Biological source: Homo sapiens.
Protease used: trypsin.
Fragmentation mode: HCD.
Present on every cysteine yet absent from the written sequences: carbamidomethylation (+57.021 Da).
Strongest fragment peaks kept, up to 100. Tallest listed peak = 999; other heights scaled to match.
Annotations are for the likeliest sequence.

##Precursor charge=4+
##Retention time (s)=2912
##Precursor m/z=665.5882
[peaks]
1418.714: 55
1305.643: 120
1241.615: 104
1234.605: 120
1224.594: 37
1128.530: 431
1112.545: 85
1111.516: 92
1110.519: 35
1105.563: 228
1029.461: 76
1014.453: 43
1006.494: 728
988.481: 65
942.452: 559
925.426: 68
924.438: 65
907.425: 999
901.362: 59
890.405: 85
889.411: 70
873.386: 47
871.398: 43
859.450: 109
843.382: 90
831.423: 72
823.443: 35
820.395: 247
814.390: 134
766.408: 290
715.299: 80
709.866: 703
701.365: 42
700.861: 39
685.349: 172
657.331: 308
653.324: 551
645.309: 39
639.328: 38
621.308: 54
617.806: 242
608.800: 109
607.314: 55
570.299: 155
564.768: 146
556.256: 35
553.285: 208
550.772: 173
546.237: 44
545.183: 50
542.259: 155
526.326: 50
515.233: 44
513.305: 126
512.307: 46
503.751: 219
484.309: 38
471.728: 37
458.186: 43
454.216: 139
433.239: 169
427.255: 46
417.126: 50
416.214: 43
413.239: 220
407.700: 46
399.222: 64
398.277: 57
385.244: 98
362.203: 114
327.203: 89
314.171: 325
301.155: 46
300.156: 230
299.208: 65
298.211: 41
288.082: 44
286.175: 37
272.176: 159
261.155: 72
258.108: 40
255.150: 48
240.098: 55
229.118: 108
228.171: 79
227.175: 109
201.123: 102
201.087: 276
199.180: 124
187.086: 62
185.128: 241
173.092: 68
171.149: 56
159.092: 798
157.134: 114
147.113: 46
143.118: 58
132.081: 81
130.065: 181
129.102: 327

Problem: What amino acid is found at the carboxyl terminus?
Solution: Lysine, written K.

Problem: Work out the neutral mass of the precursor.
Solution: The expression (m/z − 1.00728) × 4 evaluates to 2658.324 Da.

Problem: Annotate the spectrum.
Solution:
m/z 129.102: y1-H2O
m/z 147.113: y1
m/z 157.134: LA-CO internal
m/z 159.092: immonium W
m/z 173.092: y3-NH3(2+)
m/z 185.128: LA internal
m/z 199.180: IL-CO internal
m/z 201.087: AE internal
m/z 201.123: EV-CO internal
m/z 227.175: IL internal
m/z 228.171: b2
m/z 229.118: EV internal
m/z 240.098: EQ-H2O internal
m/z 258.108: EQ internal
m/z 261.155: y2
m/z 286.175: VVS internal
m/z 288.082: DGD internal
m/z 298.211: ILA internal
m/z 299.208: b3
m/z 300.156: AEV internal
m/z 314.171: LAE internal
m/z 362.203: y3
m/z 398.277: b4
m/z 399.222: AEVV internal
m/z 407.700: b8(2+)
m/z 413.239: LAEV internal
m/z 416.214: y4-NH3
m/z 417.126: DGDE internal
m/z 427.255: ILAE internal
m/z 433.239: y4
m/z 454.216: y8(2+)
m/z 471.728: b9(2+)
m/z 503.751: y9(2+)
m/z 513.305: b5
m/z 553.285: y10(2+)
m/z 556.256: b10-NH3(2+)
m/z 564.768: b10(2+)
m/z 570.299: y5
m/z 608.800: y11-H2O(2+)
m/z 617.806: y11(2+)
m/z 621.308: b11(2+)
m/z 653.324: y12(2+)
m/z 657.331: y6
m/z 685.349: b7
m/z 700.861: y13-H2O(2+)
m/z 701.365: y13-H2O(2+) M+1
m/z 709.866: y13(2+)
m/z 766.408: y14(2+)
m/z 814.390: b8
m/z 820.395: y7
m/z 859.450: y15(2+)
m/z 889.411: y8-H2O
m/z 890.405: y8-NH3
m/z 907.425: y8
m/z 924.438: b9-H2O
m/z 925.426: b9-NH3
m/z 942.452: b9
m/z 988.481: y9-H2O
m/z 1006.494: y9
m/z 1105.563: y10
m/z 1110.519: b10-H2O
m/z 1128.530: b10
m/z 1224.594: b11-NH3
m/z 1234.605: y11
m/z 1241.615: b11
m/z 1305.643: y12
m/z 1418.714: y13

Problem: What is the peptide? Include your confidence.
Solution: VKAVDGDEQWILAEVVSYSHATNK (very strong)

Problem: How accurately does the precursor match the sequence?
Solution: Calculated m/z: 665.5895; error: -2.0 ppm.

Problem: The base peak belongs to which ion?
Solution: m/z 907.425 is due to y8, that is, the last 8 residues (SYSHATNK), charge 1+.

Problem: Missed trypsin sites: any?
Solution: Number missed: 1, directly after K2.

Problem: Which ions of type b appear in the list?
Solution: b2, b3, b4, b5, b7, b8, b9, b10 and b11.